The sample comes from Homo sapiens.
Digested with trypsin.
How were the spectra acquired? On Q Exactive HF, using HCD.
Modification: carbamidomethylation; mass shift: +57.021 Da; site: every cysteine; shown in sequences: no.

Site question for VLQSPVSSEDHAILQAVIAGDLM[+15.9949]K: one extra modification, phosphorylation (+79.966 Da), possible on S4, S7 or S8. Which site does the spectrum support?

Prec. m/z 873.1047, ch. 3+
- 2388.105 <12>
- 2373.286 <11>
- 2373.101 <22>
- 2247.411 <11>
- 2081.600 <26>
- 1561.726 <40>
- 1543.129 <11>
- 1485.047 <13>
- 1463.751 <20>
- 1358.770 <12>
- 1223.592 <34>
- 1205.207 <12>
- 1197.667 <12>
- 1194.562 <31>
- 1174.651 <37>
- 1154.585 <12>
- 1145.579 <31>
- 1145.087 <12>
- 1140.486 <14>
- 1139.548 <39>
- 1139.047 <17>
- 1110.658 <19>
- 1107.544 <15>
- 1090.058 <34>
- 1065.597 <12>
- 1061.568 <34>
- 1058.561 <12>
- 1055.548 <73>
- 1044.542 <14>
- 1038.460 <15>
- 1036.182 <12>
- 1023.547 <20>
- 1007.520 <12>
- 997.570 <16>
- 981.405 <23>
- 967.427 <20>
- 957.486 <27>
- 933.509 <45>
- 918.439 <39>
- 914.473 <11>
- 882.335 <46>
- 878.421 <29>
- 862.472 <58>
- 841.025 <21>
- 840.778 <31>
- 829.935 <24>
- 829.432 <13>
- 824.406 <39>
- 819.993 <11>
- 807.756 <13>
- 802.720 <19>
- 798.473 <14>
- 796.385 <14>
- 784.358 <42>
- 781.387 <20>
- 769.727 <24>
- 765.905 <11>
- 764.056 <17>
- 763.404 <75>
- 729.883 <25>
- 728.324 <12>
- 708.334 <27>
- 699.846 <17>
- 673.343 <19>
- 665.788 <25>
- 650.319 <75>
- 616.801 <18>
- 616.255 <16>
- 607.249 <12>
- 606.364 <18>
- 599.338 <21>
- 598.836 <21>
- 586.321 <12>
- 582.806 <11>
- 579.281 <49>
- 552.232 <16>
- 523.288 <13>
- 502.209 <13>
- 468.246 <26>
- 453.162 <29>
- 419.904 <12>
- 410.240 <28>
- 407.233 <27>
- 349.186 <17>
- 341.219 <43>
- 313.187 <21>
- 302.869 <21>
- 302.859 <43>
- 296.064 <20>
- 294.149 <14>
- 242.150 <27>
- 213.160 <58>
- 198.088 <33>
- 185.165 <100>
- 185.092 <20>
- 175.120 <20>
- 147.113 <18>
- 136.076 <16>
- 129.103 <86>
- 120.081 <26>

Localized to S4: VLQS[+79.9663]PVSSEDHAILQAVIAGDLM[+15.9949]K. Looking at y18^2+ at 957.486 and y20^2+ at 1055.548, the match is with S4, not with S7. Judged by y18^2+ at 957.486 and y20^2+ at 1055.548, the fit is to S4 and not to S8.

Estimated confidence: 0.99
Explained peaks:
147.113	y1
294.149	y2
407.233	y3
579.281	y5
650.319	y6
763.404	y7
862.472	y8
933.509	y9
1061.568	y10
1174.651	y11
1358.770	y13
957.486	y18^2+
1055.548	y20^2+
1139.047	y21^2+
213.160	b2
341.219	b3
665.788	b12^2+
878.421	b16^2+
129.103	y1-H2O
586.321	y6-CH4SO
798.473	y8-CH4SO
997.570	y10-CH4SO
1044.542	y10-NH3
1110.658	y11-CH4SO
1023.547	y20-CH4SO^2+
1090.058	y21-H3PO4^2+
2388.105	y22-NH3
1194.562	y22-NH3^2+
410.240	b4-H3PO4
606.364	b6-H3PO4
616.801	b12-H3PO4^2+
673.343	b13-H3PO4^2+
729.883	b14-H3PO4^2+
829.432	b16-H3PO4^2+
185.165	a2
242.150	int(LQ)
296.064	int(QS[+79.9663])
313.187	int(LQA)
829.935	b16-H3PO4^2+ isotope
1139.548	y21^2+ isotope